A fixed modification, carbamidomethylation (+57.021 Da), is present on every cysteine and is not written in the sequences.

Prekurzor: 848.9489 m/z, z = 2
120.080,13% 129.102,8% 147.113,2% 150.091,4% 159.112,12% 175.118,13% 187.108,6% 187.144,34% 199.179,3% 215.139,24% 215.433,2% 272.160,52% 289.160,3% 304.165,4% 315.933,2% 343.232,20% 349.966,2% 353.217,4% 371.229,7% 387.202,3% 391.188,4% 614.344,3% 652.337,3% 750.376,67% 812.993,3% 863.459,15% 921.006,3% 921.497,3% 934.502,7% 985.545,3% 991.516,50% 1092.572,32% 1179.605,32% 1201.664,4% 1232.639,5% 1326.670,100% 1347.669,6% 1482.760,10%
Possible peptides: {"TLGVFSTGALPYSIDR": "confident, 99%"}
Mods: none; Calculated mass: 1695.8832 Da; Mass error: +0.0 ppm; Matched intensity: 85%; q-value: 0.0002; Species: Flavobacterium johnsoniae; Residues whose order the peaks leave open: T1-L2, P11-D15
Fragment annotation: 175.118 [y1+]; 750.376 [y6+]; 863.459 [y7+]; 934.502 [y8+]; 991.516 [y9+]; 1092.572 [y10+]; 1179.605 [y11+]; 1326.670 [y12+]; 1482.760 [y14+]; 215.139 [b2+]; 272.160 [b3+]; 371.229 [b4+]; 353.217 [b4-H2O+]; 187.144 [a2+]; 343.232 [a4+]; 304.165 [int(GVF)]; 120.080 [imm(F)]

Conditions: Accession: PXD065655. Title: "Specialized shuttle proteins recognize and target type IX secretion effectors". In terms of species, the sample is from Flavobacterium johnsoniae. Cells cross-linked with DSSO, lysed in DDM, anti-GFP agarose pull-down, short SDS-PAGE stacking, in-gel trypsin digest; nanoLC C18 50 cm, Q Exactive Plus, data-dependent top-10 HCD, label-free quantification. Recorded for this sample: strain: CJ1827 (streptomycin-resistant derivative of ATCC 17061); material: cell lysate; medium: Casitone Yeast Extract (CYE); extract: anti-GFP co-immunoprecipitation after DSSO cross-linking. The proteins underwent trypsin digestion. The spectra were recorded on Q Exactive Plus. Note that fragments of known charge are reported as if singly charged.